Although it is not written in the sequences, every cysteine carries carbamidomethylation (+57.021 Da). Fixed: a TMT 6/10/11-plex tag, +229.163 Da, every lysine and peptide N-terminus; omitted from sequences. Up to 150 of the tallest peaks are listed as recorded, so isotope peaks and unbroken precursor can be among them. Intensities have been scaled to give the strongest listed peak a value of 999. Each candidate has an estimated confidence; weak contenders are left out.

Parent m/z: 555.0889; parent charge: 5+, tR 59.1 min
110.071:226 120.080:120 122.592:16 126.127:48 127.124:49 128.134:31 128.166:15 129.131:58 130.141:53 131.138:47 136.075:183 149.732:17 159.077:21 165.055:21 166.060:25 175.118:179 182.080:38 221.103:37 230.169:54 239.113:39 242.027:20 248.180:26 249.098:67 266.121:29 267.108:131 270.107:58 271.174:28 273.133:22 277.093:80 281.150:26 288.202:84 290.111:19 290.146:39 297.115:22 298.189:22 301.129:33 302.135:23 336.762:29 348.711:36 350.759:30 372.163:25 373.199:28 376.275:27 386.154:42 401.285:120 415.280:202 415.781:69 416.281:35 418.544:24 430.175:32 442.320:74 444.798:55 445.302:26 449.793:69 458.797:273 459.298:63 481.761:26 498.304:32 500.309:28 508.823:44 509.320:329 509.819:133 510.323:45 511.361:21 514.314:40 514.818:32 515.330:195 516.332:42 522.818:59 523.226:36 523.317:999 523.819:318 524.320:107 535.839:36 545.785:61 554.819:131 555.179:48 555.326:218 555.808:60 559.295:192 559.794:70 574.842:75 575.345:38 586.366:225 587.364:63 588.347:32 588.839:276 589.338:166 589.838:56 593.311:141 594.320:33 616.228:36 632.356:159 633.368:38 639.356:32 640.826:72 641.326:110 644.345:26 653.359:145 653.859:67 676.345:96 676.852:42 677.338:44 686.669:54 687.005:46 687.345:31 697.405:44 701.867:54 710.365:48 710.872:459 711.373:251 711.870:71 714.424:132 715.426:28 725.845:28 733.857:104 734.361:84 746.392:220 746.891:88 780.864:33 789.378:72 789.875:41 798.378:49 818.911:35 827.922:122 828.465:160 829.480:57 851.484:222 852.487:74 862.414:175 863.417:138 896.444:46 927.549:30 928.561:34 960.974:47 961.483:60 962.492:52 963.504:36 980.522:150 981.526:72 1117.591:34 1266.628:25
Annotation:
175.118 → y1
288.202 → y2
401.285 → y3
515.330 → y4
586.366 → y5
714.424 → y6
851.484 → y7
980.522 → y8
1117.591 → y9
559.295 → y9++
373.199 → y9+++
640.826 → y10++
676.345 → y11++
733.857 → y12++
798.378 → y13++
350.759 → b2++
415.280 → b3++
458.797 → b4++
523.317 → b5++
588.839 → b6++
653.359 → b7++
710.872 → b8++
746.392 → b9++
827.922 → b10++
896.444 → b11++
960.974 → b12++
686.669 → b13+++
271.174 → y2-NH3
498.304 → y4-NH3
481.761 → y8-H2O++
789.378 → y13-H2O++
449.793 → b4-H2O++
514.314 → b5-H2O++
701.867 → b8-H2O++
818.911 → b10-H2O++
239.113 → int. HE-CO
249.098 → int. HE-H2O
267.108 → int. HE
273.133 → int. YH-CO
301.129 → int. YH
372.163 → int. AYH
110.071 → imm(H)
136.075 → imm(Y)
230.169 → intact tag
126.127 → reporter
127.124 → reporter
128.134 → reporter
129.131 → reporter
130.141 → reporter
131.138 → reporter
415.781 → b3++ isotope
416.281 → b3++ 2nd isotope
459.298 → b4++ isotope
514.818 → b5-H2O++ isotope
516.332 → y4 isotope
523.819 → b5++ isotope
524.320 → b5++ 2nd isotope
559.794 → y9++ isotope
587.364 → y5 isotope
589.338 → b6++ isotope
589.838 → b6++ 2nd isotope
641.326 → y10++ isotope
653.859 → b7++ isotope
676.852 → y11++ isotope
687.005 → b13+++ isotope
687.345 → b13+++ 2nd isotope
711.373 → b8++ isotope
711.870 → b8++ 2nd isotope
715.426 → y6 isotope
734.361 → y12++ isotope
746.891 → b9++ isotope
789.875 → y13-H2O++ isotope
852.487 → y7 isotope
961.483 → b12++ isotope
981.526 → y8 isotope
Peptide call: KLESEMEDAYHEHQANLLR
Match confidence: 99%
Mods: only the fixed ones
Molecular formula: C114[13C]8H193N31[15N]2O38S
Calculated monoisotopic mass: 2770.4114 Da
Error: -1.2 ppm
Cleavages seen: 17 of 18
Precursor neutral mass: 2770.408 Da
Order not fixed by the main ion series: K1-L2

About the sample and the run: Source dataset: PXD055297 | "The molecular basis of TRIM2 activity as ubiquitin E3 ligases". The study covers Homo sapiens and Mus musculus. Sample conditions: method: TMT isobaric labelling, high pH reversed-phase fractionation, nanoLC-MS/MS DDA; fraction: fraction 10. The peptides come from proteins digested with trypsin. Tandem mass spectra were obtained by HCD.